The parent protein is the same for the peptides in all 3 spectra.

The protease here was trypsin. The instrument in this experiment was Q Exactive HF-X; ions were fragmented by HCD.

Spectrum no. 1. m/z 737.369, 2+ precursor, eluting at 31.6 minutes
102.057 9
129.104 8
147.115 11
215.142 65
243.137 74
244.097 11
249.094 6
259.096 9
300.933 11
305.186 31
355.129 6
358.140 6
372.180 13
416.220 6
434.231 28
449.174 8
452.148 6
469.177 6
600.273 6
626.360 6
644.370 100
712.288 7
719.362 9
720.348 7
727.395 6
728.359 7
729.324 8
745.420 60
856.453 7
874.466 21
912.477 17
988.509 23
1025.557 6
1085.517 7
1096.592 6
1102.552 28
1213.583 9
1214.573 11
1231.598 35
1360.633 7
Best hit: IEENNETPIEGTK
Chance of being right: 99%
Peak labels:
| m/z | ion |
|---|---|
| 644.370 | y6 |
| 243.137 | b2 |
| 215.142 | a2 |
| 745.420 | y7 |
| 1231.598 | y11 |
| 305.186 | y3 |
| 434.231 | y4 |
| 1102.552 | y10 |
| 988.509 | y9 |
| 874.466 | y8 |
| 372.180 | b3 |
| 1214.573 | y11-NH3 |
| 147.115 | y1 |
| 244.097 | int EN |
| 259.096 | int EE |
| 1213.583 | y11-H2O |
| 102.057 | immonium E |
| 129.104 | y1-H2O |
| 1360.633 | y12 |
| 1085.517 | y10-NH3 |
| 712.288 | b6-NH3 |
| 856.453 | y8-H2O |
| 728.359 | precursor-H2O(2+) |
| 626.360 | y6-H2O |
| 358.140 | int ENN |
| 416.220 | y4-H2O |
| 600.273 | b5 |

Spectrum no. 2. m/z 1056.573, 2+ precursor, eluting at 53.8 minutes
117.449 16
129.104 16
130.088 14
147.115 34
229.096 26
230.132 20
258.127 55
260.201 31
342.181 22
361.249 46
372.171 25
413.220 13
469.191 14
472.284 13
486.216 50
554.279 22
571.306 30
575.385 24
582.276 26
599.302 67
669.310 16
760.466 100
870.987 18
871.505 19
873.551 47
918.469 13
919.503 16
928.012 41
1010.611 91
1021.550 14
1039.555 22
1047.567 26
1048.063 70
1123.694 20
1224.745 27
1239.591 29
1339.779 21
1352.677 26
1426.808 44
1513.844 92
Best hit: AWNNLSSDTIHIGQTLTIK
Chance of being right: 99%
Peak labels:
| m/z | ion |
|---|---|
| 760.466 | y7 |
| 1513.844 | y14 |
| 1010.611 | y9 |
| 1048.063 | precursor-NH3(2+) |
| 599.302 | b5 |
| 258.127 | b2 |
| 486.216 | b4 |
| 873.551 | y8 |
| 361.249 | y3 |
| 1426.808 | y13 |
| 928.012 | y17(2+) |
| 147.115 | y1 |
| 260.201 | y2 |
| 571.306 | a5 |
| 1239.591 | b11 |
| 1224.745 | y11 |
| 1047.567 | precursor-H2O(2+) |
| 229.096 | int NN |
| 582.276 | b5-NH3 |
| 1352.677 | b12 |
| 372.171 | b3 |
| 575.385 | y5 |
| 342.181 | int NNL |
| 1339.779 | y12 |
| 230.132 | a2 |
| 1123.694 | y10 |
| 870.987 | y16(2+) |
| 129.104 | y1-H2O |
| 669.310 | b6-NH3 |
| 919.503 | y17-NH3(2+) |
| 130.088 | y1-NH3 |
| 469.191 | b4-NH3 |
| 918.469 | b17-NH3(2+) |

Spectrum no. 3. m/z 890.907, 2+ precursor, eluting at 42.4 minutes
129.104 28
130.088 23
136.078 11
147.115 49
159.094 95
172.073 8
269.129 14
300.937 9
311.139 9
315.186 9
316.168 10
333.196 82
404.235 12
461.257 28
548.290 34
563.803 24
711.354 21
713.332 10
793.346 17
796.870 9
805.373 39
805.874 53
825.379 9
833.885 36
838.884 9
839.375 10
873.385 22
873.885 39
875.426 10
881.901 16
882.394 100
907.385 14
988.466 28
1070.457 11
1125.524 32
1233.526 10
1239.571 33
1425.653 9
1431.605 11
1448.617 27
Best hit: NGPSWNHNYYSGAWK
Chance of being right: 99%
Peak labels:
| m/z | ion |
|---|---|
| 882.394 | precursor-NH3(2+) |
| 159.094 | immonium W |
| 333.196 | y2 |
| 805.874 | y13(2+) iso1 |
| 147.115 | y1 |
| 805.373 | y13(2+) |
| 833.885 | y14(2+) |
| 548.290 | y5 |
| 1239.571 | y10 |
| 1125.524 | y9 |
| 461.257 | y4 |
| 129.104 | y1-H2O |
| 988.466 | y8 |
| 1448.617 | b13 |
| 130.088 | y1-NH3 |
| 711.354 | y6 |
| 793.346 | b7 |
| 881.901 | precursor-H2O(2+) |
| 269.129 | b3 |
| 907.385 | b8 |
| 404.235 | y3 |
| 136.078 | immonium Y |
| 1070.457 | b9 |
| 1233.526 | b10 |
| 316.168 | y2-NH3 |
| 713.332 | y11(2+) |
| 825.379 | y14-NH3(2+) |
| 1425.653 | y11 |
| 315.186 | y2-H2O |
| 172.073 | b2 |

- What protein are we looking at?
  Peptidoglycan hydrolase (RAK27_15350, A0AAW9KA68, Carnobacterium maltaromaticum).

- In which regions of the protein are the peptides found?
  IEENNETPIEGTK (66-78), NGPSWNHNYYSGAWK (265-279), AWNNLSSDTIHIGQTLTIK (516-534).

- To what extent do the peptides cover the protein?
  Covered: 47 of 809 residues = 6%.